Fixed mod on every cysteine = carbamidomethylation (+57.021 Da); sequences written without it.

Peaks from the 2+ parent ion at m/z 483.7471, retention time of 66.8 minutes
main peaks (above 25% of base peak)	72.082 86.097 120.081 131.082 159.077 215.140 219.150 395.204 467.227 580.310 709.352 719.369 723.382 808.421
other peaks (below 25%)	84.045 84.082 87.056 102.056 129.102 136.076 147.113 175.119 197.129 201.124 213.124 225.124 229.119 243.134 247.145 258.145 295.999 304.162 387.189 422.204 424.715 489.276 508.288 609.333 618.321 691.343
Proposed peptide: SAVEIYER
Confidence: firm
Modified residues: none
Formula: C42H67N11O15
Theoretical neutral mass: 965.4818 Da
Precursor error: -2.2 ppm
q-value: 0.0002
Protein match: Essential for maintenance of the cell wall protein 1 (EMW1, P42842)
Organism: Saccharomyces cerevisiae
Observed mass: 965.480 Da
Labelled peaks: 72.082 is immonium V; 84.045 is immonium E-H2O; 86.097 is immonium L/I; 102.056 is immonium E; 131.082 is a2; 136.076 is immonium Y; 159.077 is b2; 175.119 is y1; 201.124 is VE-CO internal; 215.140 is EI-CO internal; 225.124 is EI-H2O internal; 229.119 is VE internal; 243.134 is EI internal; 258.145 is b3; 304.162 is y2; 387.189 is b4; 467.227 is y3; 580.310 is y4; 691.343 is y5-H2O; 709.352 is y5; 808.421 is y6

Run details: organism=Saccharomyces cerevisiae. The study asks how nucleocytoplasmic shuttling of the yeast mRNA decay factor Xrn1, imported by the karyopherin Kap120 through two nuclear localization sequences, controls mRNA synthesis and decay. Proteomics runs profile the interactome of FLAG-tagged Xrn1 purified from yeast. Sample details: treatment: anti-FLAG pull-down (bait Xrn1-FLAG); extract: SDS-PAGE in-gel tryptic digest. The peptides result from digestion with trypsin. The peptide ions were fragmented by HCD; the mass spectrometer was Q Exactive.